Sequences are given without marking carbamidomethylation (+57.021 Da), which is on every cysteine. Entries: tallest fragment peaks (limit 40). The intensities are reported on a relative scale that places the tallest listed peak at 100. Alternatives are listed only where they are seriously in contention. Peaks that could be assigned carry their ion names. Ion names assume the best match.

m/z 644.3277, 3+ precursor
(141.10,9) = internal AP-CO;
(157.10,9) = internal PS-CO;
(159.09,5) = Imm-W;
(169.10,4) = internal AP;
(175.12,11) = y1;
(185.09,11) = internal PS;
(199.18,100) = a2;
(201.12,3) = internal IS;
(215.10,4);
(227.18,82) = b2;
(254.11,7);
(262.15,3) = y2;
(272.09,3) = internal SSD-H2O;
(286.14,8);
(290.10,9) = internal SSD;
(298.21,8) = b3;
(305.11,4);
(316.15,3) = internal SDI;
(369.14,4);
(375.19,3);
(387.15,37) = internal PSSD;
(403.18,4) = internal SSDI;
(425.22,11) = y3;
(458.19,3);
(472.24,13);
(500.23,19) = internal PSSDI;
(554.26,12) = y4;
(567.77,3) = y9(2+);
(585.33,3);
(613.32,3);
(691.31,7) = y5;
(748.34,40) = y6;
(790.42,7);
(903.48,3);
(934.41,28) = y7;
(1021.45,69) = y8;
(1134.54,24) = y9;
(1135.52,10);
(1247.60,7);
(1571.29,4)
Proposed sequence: LLAPSSDIISWGHEYSR, secure
Calculated mass: 1929.9585 Da; Precursor error: +1.4 ppm; Share of listed intensity explained: 86%; Bond coverage: 11 of 16; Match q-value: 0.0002; Precursor neutral mass: 1929.961 Da; Stretches of unproven order: P4-I8

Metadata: Organism: Verticillium dahliae JR2. Proteins were cut into peptides with trypsin. Spectra from Q Exactive HF. Where isotope peaks gave a fragment's charge, it was converted to its singly charged m/z.